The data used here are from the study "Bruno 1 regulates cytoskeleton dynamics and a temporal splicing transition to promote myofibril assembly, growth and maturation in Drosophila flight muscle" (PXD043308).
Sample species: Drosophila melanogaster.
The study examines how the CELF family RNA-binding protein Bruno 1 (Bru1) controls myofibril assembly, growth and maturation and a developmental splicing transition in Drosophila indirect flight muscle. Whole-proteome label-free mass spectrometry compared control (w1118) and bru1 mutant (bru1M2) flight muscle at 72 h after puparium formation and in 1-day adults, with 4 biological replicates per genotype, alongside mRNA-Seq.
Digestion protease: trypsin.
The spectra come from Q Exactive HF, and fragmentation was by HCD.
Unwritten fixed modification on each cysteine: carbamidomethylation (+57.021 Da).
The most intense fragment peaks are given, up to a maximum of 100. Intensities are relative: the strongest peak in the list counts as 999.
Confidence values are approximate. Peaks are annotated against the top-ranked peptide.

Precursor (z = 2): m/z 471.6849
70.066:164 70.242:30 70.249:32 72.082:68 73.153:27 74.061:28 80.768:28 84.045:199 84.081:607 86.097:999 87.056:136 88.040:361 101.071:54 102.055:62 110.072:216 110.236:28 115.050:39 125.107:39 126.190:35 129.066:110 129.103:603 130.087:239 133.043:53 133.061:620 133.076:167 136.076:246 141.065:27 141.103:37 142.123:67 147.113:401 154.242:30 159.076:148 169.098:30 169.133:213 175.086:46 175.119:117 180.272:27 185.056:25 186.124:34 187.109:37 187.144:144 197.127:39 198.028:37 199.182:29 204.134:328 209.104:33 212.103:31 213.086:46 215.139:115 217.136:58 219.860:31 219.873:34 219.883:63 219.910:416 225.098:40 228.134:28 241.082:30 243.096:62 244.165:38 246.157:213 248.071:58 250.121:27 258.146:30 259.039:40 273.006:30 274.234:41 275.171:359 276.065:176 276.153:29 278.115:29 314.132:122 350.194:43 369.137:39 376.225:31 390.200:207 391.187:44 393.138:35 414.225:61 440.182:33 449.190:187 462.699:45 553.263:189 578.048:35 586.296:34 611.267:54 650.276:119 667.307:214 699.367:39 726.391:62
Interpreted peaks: 147.113 = y1, 204.134 = y2, 275.171 = y3, 390.200 = y4, 553.263 = y5, 667.307 = y6, 276.065 = b2, 129.103 = y1-H2O, 130.087 = y1-NH3, 186.124 = y2-H2O, 187.109 = y2-NH3, 258.146 = y3-NH3, 650.276 = y6-NH3, 88.040 = a1, 248.071 = a2, 393.138 = int. NYD, 84.081 = imm K-NH3, 87.056 = imm N, 133.043 = imm C(cam), 136.076 = imm Y
Top candidate: DCNYDAGK 99%
Modified residues: only the fixed ones | Calculated mass: 941.3549 Da | Error: +0.4 ppm | Matched intensity: 42% | Bond coverage: 6 of 7 | Source protein: SUMO-activating enzyme subunit (Uba2, Q9VSD9) | Organism: Drosophila melanogaster | Order not fixed by the main ion series: D1-C2